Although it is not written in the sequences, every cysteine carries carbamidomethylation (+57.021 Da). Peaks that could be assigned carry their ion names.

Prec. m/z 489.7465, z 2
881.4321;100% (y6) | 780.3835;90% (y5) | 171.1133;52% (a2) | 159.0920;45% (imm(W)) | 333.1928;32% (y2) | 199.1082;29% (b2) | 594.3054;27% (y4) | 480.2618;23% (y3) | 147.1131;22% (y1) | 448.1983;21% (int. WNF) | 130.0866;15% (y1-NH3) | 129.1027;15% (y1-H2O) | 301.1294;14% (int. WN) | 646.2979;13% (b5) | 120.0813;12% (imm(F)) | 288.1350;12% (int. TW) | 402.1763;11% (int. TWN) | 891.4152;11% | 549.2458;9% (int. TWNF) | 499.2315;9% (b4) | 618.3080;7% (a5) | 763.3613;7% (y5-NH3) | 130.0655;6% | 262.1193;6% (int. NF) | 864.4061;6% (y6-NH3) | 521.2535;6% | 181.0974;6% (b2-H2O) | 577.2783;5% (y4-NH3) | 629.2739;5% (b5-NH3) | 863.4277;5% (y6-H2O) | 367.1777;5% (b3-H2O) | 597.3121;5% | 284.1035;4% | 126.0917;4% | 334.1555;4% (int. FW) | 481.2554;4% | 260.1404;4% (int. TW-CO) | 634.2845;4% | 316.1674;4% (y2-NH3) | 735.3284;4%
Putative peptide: PTWNFWK
Confidence: 99%
Modified residues: none
Molecular formula: C50H63N11O10
Error: +2.6 ppm
Source protein: Glutathione peroxidase 7 (GPX7, Q96SL4)
Neutral mass: 977.478 Da
Order not fixed by the main ion series: none

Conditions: The biological source of the sample is Homo sapiens. Fragmentation method: HCD.